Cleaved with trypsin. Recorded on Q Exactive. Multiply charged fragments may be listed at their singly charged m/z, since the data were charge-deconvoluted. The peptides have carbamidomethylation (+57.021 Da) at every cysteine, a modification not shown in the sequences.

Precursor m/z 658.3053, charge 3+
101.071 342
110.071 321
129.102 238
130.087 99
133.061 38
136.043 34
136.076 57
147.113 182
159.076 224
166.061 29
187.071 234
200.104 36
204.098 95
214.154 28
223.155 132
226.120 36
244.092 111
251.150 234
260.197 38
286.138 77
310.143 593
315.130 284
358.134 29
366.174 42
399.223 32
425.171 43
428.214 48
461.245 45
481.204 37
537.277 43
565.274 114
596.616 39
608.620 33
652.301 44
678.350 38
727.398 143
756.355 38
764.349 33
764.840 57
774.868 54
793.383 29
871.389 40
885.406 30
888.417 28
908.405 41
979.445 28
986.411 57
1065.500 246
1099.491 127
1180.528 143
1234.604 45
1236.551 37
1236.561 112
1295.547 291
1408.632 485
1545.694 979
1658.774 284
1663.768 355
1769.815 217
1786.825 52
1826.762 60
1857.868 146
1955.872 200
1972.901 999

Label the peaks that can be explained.
ion	m/z
p	1972.901
y13	1545.694
y2	310.143
y12	1408.632
b15	1663.768
imm. Q	101.071
imm. H	110.071
y11	1295.547
b3	315.130
y14	1658.774
y9	1065.500
y1-18	129.102
b2	187.071
int(LH)	251.150
a2	159.076
y15-17	1769.815
y1	147.113
y16	1857.868
y10	1180.528
int(LH-28)	223.155
b5	565.274
y1-17	130.087
int(DAV)	286.138
y13-17^2	764.840
b14^2	774.868
y15	1786.825
b4	428.214
b11	1234.604
p-18^3	652.301
a5	537.277
y3	425.171
int(HLD)	366.174
b8	908.405
b6	678.350
int(HLDD)	481.204
int(AQ)	200.104
y13-18^2	764.349
y15-17^2	885.406
b7	793.383
b9	979.445

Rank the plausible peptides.
DAQLHLDDAVRGQEDM(+31.99)K
Confidence in the match: 90%
Also possible: none

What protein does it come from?
Myosin heavy chain, fast skeletal muscle (myhz1.3, B8A569), residues 1654 to 1670 (other genes whose proteins hold it: 4).

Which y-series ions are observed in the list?
y1, y2, y3, y9, y10, y11, y12, y13, y14, y15 and y16.